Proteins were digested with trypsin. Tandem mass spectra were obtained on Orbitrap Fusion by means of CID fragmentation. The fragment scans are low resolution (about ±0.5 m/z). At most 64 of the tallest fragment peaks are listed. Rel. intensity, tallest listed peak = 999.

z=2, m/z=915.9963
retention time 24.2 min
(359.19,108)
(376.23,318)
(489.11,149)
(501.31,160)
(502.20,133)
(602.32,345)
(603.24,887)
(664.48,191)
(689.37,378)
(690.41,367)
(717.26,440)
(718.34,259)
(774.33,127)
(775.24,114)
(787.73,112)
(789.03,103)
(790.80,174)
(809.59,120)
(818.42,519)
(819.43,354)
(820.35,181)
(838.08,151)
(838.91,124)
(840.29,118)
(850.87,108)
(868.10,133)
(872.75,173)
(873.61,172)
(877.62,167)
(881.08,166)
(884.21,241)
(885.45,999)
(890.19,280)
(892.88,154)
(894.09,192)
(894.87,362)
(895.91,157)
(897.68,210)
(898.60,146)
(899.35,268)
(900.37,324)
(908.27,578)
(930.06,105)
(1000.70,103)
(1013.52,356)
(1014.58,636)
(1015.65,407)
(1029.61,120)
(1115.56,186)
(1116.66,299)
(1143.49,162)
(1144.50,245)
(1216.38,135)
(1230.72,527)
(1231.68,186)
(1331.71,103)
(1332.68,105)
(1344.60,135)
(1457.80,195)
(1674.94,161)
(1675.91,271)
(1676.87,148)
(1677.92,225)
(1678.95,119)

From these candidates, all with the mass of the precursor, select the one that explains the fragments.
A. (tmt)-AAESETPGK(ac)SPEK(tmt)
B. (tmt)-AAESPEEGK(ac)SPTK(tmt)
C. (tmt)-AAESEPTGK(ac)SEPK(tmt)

Option A, (tmt)-AAESETPGK(ac)SPEK(tmt). Per candidate, the matched b and y ions number 7 for A, 3 for B and 5 for C.

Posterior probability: 99%
Interpreted peaks: {"818.42": "b_6", "717.26": "b_5", "689.37": "y_4", "1013.52": "y_7", "819.43": "b_6 13C", "602.32": "y_3", "376.23": "y_1", "718.34": "b_5 13C", "501.31": "b_3", "359.19": "y_1-NH3"}